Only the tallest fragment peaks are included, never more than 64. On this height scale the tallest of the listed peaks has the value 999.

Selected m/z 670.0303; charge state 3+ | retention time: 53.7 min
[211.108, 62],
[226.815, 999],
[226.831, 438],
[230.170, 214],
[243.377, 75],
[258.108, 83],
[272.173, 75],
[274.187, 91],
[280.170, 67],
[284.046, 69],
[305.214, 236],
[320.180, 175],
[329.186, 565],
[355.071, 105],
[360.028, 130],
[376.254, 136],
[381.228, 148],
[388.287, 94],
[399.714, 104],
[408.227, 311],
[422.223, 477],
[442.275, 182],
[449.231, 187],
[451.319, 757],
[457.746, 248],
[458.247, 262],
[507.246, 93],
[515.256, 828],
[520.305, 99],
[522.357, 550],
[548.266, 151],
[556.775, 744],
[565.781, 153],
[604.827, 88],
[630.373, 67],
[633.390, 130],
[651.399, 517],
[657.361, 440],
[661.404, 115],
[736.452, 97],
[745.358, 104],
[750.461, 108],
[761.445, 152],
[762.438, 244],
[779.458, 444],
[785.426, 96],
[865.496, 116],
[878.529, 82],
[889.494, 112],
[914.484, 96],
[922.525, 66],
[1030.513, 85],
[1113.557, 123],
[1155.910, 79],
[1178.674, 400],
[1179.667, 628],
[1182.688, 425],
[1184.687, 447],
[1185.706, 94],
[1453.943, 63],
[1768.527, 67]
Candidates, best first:
#1 (+304.21)-HTNWADTVQEAK(+304.21) [99%]
Formula: C76[13C]14H140N20[15N]4O27
Calculated mass: 2007.0671 Da
Matched intensity: 53%
Backbone bonds with an ion: 10 of 11
Residues whose order the peaks leave open: T2-N3
Matched peaks: 258.108: internal-QE, 305.214: intact tag, 320.180: b3-H2O²⁺, 329.186: b3²⁺, 381.228: y4-H2O²⁺, 422.223: b4²⁺, 442.275: b1, 449.231: b5-NH3²⁺, 451.319: y1, 457.746: b5²⁺, 458.247: b5²⁺ isotope, 515.256: b6²⁺, 522.357: y2, 556.775: b7-H2O²⁺, 565.781: b7²⁺, 633.390: y3-H2O, 651.399: y3, 657.361: b3, 761.445: y4-H2O, 762.438: y4-NH3, 779.458: y4, 878.529: y5, 914.484: b5

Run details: Proteolytic enzyme: trypsin. MS/MS acquired on Orbitrap Fusion Lumos.